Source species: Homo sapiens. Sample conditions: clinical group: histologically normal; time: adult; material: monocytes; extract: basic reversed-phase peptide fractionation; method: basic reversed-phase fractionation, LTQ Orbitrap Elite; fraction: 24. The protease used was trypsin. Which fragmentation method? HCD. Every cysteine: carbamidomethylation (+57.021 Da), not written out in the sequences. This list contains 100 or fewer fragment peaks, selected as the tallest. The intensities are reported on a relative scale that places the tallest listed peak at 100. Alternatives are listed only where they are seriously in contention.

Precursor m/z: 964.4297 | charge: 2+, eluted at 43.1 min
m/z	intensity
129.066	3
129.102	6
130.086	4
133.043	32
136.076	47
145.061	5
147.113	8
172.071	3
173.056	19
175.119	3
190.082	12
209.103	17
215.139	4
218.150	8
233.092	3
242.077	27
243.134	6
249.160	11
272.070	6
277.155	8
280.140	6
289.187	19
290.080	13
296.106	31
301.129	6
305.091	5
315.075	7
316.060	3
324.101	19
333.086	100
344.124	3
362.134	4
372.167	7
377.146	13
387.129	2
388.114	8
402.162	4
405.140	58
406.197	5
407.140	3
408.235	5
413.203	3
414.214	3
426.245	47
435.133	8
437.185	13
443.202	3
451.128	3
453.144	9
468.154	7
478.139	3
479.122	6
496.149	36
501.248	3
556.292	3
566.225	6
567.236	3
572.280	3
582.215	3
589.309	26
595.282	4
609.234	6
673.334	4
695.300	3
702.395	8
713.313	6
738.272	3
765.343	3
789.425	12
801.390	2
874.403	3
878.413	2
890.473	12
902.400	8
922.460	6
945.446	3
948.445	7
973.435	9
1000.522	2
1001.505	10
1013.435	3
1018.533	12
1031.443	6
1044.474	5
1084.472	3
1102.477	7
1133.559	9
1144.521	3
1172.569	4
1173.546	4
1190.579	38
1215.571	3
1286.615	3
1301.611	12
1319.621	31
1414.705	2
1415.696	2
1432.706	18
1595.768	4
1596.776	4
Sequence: [+43.0058]-ECYLEGDQTSLYHAAK 0.99
Monoisotopic mass: 1926.8418 Da; Precursor error: +1.6 ppm; Intensity explained: 71%; Backbone bonds with an ion: 15 of 15; Protein match: Vacuolar protein sorting-associated protein 33A (VPS33A, Q96AX1); Residues: 162-177; Organism: Homo sapiens; Residues the ladder does not order: none
Assigned peaks:
m/z 129.102: y(1)-H2O
m/z 130.086: y(1)-NH3
m/z 133.043: immonium C(cam)
m/z 136.076: immonium Y
m/z 145.061: a(1)
m/z 147.113: y(1)
m/z 173.056: b(1)
m/z 209.103: int. HA
m/z 215.139: int. LE-CO
m/z 218.150: y(2)
m/z 243.134: int. LE
m/z 249.160: int. YL-CO
m/z 277.155: int. YL
m/z 280.140: int. HAA
m/z 289.187: y(3)
m/z 296.106: int. CY-CO
m/z 301.129: int. YH
m/z 305.091: a(2)
m/z 315.075: b(2)-H2O
m/z 324.101: int. CY
m/z 333.086: b(2)
m/z 372.167: int. YHA
m/z 402.162: int. GDQT
m/z 406.197: int. YLE
m/z 408.235: y(4)-H2O
m/z 414.214: int. LYH
m/z 426.245: y(4)
m/z 437.185: int. CYL
m/z 443.202: int. YHAA
m/z 468.154: a(3)
m/z 478.139: b(3)-H2O
m/z 496.149: b(3)
m/z 501.248: int. SLYH
m/z 566.225: int. CYLE
m/z 572.280: y(5)-NH3
m/z 589.309: y(5)
m/z 609.234: b(4)
m/z 702.395: y(6)
m/z 738.272: b(5)
m/z 789.425: y(7)
m/z 890.473: y(8)
m/z 1000.522: y(9)-H2O
m/z 1001.505: y(9)-NH3
m/z 1018.533: y(9)
m/z 1133.559: y(10)
m/z 1172.569: y(11)-H2O
m/z 1173.546: y(11)-NH3
m/z 1190.579: y(11)
m/z 1301.611: y(12)-H2O
m/z 1319.621: y(12)
m/z 1414.705: y(13)-H2O
m/z 1432.706: y(13)
m/z 1595.768: y(14)
m/z 1596.776: y(14) isotope